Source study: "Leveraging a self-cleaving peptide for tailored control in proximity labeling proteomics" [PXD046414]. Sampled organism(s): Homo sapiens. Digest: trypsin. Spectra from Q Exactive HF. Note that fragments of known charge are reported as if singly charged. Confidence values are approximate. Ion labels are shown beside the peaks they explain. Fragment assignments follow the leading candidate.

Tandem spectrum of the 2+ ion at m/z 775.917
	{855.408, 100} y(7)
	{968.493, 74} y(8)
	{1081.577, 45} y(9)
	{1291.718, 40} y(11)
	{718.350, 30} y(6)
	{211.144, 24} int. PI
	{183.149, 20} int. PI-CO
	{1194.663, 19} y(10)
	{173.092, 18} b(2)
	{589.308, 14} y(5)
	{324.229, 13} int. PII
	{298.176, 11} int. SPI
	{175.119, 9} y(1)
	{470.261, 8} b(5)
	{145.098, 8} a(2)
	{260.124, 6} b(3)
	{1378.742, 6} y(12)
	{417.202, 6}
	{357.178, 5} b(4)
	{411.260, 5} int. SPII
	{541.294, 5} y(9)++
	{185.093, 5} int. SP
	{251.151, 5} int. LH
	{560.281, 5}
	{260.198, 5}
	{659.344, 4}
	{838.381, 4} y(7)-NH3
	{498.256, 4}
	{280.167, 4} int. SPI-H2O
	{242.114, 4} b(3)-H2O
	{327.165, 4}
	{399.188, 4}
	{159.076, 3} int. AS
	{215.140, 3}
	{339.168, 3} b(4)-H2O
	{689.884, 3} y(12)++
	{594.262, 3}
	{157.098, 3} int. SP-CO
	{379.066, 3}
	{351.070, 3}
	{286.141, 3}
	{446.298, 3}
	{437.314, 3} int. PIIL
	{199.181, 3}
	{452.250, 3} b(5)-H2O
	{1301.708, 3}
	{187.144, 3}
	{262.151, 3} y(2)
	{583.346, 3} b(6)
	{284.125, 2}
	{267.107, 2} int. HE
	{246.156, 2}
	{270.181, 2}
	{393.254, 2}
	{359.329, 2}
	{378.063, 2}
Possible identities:
1. TASPIILHENNVSR	confident
Formula: C66H111N21O22
Theoretical neutral mass: 1549.8213 Da
Backbone bonds with an ion: 10 of 13
Protein: Mediator of RNA polymerase II transcription subunit 1 (MED1, Q15648)
Location: 236-249